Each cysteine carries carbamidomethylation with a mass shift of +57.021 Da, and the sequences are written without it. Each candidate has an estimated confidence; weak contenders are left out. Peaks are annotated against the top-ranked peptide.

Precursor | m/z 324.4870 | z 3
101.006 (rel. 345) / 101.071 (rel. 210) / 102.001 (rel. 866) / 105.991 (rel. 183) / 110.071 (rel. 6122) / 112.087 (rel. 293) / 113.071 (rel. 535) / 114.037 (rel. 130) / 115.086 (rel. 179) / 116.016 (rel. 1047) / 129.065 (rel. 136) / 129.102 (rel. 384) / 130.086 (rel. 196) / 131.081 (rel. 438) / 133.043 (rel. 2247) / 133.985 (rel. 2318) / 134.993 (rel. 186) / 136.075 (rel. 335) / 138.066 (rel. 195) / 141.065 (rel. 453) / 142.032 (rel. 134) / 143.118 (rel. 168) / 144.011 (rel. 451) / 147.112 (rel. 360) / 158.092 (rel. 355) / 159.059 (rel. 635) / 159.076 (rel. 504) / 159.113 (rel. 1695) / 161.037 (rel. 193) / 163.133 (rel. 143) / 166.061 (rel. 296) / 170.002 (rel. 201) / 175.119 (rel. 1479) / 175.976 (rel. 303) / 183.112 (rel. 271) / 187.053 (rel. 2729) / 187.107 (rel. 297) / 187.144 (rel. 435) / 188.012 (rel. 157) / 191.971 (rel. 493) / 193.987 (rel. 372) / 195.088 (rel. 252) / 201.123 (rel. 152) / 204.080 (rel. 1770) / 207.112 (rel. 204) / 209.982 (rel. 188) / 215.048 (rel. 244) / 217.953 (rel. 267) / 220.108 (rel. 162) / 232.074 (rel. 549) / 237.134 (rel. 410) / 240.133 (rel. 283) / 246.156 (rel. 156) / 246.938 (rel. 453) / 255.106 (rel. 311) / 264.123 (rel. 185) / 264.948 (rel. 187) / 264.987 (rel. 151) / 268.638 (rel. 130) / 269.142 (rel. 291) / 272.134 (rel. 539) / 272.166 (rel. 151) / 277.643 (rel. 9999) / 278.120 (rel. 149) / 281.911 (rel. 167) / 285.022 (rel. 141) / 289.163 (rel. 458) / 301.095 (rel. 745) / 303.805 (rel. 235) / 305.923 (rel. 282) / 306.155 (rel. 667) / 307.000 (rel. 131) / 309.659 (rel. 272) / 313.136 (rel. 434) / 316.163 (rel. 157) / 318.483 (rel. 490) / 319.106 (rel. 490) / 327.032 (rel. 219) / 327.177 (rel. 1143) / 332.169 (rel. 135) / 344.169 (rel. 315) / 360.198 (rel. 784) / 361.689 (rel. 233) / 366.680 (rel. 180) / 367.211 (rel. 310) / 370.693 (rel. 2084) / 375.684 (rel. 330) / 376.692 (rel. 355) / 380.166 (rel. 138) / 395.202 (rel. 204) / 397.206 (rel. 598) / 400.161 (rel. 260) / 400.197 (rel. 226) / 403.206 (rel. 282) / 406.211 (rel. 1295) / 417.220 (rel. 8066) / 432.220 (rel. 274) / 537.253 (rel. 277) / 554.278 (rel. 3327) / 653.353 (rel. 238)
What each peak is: 175.12 y1, 289.16 y2, 360.20 y3, 417.22 y4, 554.28 y5, 277.64 y5++, 653.35 y6, 327.18 y6++, 370.69 y7++, 406.21 y8++, 232.07 b2, 319.11 b3, 278.12 b5++, 158.09 y1-NH3, 272.13 y2-NH3, 400.20 y4-NH3, 537.25 y5-NH3, 361.69 y7-H2O++, 397.21 y8-H2O++, 301.10 b3-H2O, 400.16 b4-H2O, 133.04 a1, 204.08 a2, 318.48 parent-H2O+++, 101.07 GA-CO internal, 129.07 GA internal, 131.08 AS-CO internal, 141.07 AS-H2O internal, 159.08 AS internal, 159.11 SV-CO internal, 187.11 SV internal, 195.09 HG internal, 237.13 VH internal, 380.17 HGAN internal, 395.20 ASVH internal, 110.07 imm. H, 112.09 imm. R-NH3
Top candidate: CASVHGANR
Chance of being right: 99%
Modified residues: only the fixed ones; Elemental formula: C37H62N16O13S; Theoretical neutral mass: 970.4403 Da; Matched intensity: 68%; Backbone bonds with an ion: 8 of 8; Protein: Succinate dehydrogenase [ubiquinone] flavoprotein subunit, mitochondrial (SDHA, P31040); Location: 443-451; Taxon: Homo sapiens; Order taken from the database: none

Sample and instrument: Sampled organism(s): Homo sapiens. Experimental condition: material: colorectal tissue, microdissected cells (FFPE); clinical group: normal mucosa. Spectra were acquired by HCD fragmentation.